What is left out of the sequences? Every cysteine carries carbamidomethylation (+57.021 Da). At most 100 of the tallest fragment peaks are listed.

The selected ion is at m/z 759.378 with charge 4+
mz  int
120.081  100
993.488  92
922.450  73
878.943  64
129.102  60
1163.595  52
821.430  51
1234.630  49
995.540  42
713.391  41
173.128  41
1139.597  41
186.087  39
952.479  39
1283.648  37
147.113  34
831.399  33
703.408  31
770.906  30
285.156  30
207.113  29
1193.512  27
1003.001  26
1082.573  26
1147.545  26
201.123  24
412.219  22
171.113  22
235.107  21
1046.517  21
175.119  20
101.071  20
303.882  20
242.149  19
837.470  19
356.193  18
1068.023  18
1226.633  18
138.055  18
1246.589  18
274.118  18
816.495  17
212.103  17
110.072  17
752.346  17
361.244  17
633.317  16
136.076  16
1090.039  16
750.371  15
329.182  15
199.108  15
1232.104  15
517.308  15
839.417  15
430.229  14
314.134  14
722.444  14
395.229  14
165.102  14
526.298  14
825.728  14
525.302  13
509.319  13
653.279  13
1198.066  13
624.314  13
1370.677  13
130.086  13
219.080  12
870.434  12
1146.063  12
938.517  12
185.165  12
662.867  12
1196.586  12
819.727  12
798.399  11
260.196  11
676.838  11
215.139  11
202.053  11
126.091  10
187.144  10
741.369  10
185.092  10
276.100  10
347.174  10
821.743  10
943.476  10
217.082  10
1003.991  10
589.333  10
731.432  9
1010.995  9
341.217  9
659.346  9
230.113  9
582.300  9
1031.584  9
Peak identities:
175.12 → y1 +R
509.32 → y9²⁺
589.33 → y10²⁺ +C
662.87 → y11²⁺ +F
713.39 → y12²⁺ +T
770.91 → y13²⁺ +D
821.43 → y14²⁺ +T
878.94 → y15²⁺ +D
952.48 → y16²⁺ +F
1003.00 → y17²⁺ +T
1046.52 → y18²⁺ +S
1090.04 → y19²⁺ +S
1147.55 → y20²⁺ +D
1198.07 → y21²⁺ +T
1246.59 → y22²⁺ +P
831.40 → y22³⁺
201.12 → b2 +SL
329.18 → b3 +Q
430.23 → b4 +T
943.48 → b9
870.43 → y15-NH3²⁺
412.22 → b4-H2O
525.30 → b5-H2O
839.42 → b8-NH3
173.13 → a2
314.13 → PTD internal
101.07 → immonium Q
120.08 → immonium F
Shortlist:
- SLQTLPTDSSTFDTDTFCPPRPKPVAR, 99%
Monoisotopic mass: 3033.4866 Da; Matched intensity: 34%; Bonds covered: 18 of 26; Protein match: Mitochondrial dynamics protein MIEF1 (MIEF1, Q9NQG6); Species: Homo sapiens; Observed mass: 3033.483 Da

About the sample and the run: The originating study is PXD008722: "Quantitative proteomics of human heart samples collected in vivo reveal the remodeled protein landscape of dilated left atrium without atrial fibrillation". The biological source of the sample is Homo sapiens. Sample details: material: right atrium biopsy; clinical group: mitral valve regurgitation; fraction: 10. Enzyme used for proteolysis: trypsin. Instrument: Q Exactive (fragmentation by HCD).